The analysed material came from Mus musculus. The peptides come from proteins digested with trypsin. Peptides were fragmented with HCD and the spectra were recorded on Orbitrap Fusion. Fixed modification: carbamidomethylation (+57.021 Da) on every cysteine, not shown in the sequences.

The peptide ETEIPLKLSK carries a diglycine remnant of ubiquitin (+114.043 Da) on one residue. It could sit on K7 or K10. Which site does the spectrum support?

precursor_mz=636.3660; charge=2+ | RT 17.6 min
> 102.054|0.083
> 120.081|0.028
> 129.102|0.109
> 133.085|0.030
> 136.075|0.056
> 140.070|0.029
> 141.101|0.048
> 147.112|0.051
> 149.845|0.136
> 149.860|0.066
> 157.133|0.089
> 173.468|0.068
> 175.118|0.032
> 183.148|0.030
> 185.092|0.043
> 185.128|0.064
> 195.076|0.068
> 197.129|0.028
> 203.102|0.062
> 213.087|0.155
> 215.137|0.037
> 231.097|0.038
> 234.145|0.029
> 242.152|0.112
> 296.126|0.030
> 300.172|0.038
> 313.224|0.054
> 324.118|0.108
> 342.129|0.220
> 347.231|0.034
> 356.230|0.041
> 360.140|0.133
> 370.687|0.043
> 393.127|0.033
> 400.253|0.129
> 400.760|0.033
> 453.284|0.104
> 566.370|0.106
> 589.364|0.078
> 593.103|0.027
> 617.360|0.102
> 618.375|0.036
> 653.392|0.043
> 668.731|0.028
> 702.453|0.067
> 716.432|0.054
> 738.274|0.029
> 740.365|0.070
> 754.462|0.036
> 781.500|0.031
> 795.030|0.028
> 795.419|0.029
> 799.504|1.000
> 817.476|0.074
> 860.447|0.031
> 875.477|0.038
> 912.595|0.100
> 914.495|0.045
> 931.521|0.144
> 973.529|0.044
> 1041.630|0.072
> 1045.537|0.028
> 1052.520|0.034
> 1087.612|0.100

y1 at 147.112, y2 at 234.145 and y3 at 347.231 can be explained by K7 but not by K10. The site is K7, that is, ETEIPLK(+114.04)LSK.

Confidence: 99%
What each peak is: 102.05 -> a1, 129.10 -> y1-H2O, 147.11 -> y1, 203.10 -> a2, 213.09 -> b2-H2O, 231.10 -> b2, 234.15 -> y2, 342.13 -> b3-H2O, 347.23 -> y3, 356.23 -> int LK(+114.04), 360.14 -> b3, 400.25 -> y6^2+, 453.28 -> int PLK(+114.04), 566.37 -> int IPLK(+114.04), 589.36 -> y4, 702.45 -> y5, 781.50 -> y6-H2O, 799.50 -> y6, 912.60 -> y7, 1041.63 -> y8